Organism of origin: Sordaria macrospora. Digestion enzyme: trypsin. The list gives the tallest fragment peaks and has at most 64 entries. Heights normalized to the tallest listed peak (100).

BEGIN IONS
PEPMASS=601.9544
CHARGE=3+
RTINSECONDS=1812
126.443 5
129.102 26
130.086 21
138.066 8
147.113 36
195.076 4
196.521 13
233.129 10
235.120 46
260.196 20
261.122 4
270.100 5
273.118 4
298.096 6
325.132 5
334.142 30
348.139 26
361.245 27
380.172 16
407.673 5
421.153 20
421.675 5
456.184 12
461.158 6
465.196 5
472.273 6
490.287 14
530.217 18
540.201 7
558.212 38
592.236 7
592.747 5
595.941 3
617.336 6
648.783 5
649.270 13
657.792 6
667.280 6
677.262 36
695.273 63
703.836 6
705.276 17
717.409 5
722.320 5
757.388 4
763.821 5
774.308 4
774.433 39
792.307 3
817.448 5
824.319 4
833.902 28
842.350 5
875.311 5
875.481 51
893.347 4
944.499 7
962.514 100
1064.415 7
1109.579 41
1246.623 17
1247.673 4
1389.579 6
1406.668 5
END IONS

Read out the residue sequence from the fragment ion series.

The precursor, m/z 601.9544 with charge state 3+, has neutral mass 1802.841 Da.

y ions, from the C-terminus, starting at water plus a proton (19.018):
y1 147.113: +128.095 = K
y2 260.196: +113.083 = L/I
y3 361.245: +101.049 = T
y4 490.287: +129.042 = E
y6 717.409: +227.122 = a gap, perhaps A + R, or L/I + N, or Q + V
y7 774.433: +57.024 = G
y8 875.481: +101.048 = T
y9 962.514: +87.033 = S
y10 1109.579: +147.065 = F
y11 1246.623: +137.044 = H
y12 1406.668: +160.045 = C(+57.02)
The whole peptide (MH+) lies 397.18 above the last y ion, matching residues left unassigned

b-ion series, N-terminus onward, starting at 1.007 (a proton):
b2 235.120: +234.113 = a gap, perhaps A + Y, or F + S, or H + P
b4 558.212: +323.092 = a gap, perhaps C(+57.02) + Y
b5 695.273: +137.061 = H
b6 842.350: +147.077 = F

Across the two ladders, b 235.120 to the complement of y 1406.668: 163.07 = Y

Reading, N- to C-terminus: {234.113}YC(+57.02)HFSTG{227.122}ETLK (unresolved stretches are given as masses). Mass does not tell L from I, so L stands for either.

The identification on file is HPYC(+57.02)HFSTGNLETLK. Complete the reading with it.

234.113 = HP (calculated 234.112)
227.122 = NL (calculated 227.127)
Calculated mass 1802.841 Da; observed 1802.841 Da.

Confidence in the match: confident, 99%
Labelled peaks:
y1 147.113
y2 260.196
y3 361.245
y4 490.287
y6 717.409
y7 774.433
y8 875.481
y9 962.514
y10 1109.579
y11 1246.623
y12 1406.668
y12^2 703.836
y14^2 833.902
b2 235.120
b4 558.212
b5 695.273
b5^2 348.139
b6 842.350
b6^2 421.675
b7^2 465.196
b11^2 657.792
b12^2 722.320
y1-18 129.102
y1-17 130.086
y4-18 472.273
y9-18 944.499
b3-18 380.172
b4-18 540.201
b5-18 677.262
b6-18 824.319
b7-18^2 456.184
b10-18^2 592.236
b11-18^2 648.783
b11-17^2 649.270
b13-18^2 763.821
a4 530.217
a5 667.280
parent-18^3 595.941
internal PY-28 233.129
internal PY 261.122
internal C(+57.02)H-28 270.100
internal TGN 273.118
internal C(+57.02)H 298.096
internal PYC(+57.02) 421.153
internal YC(+57.02)H 461.158
internal PYC(+57.02)HF 705.276
internal PYC(+57.02)HFS 792.307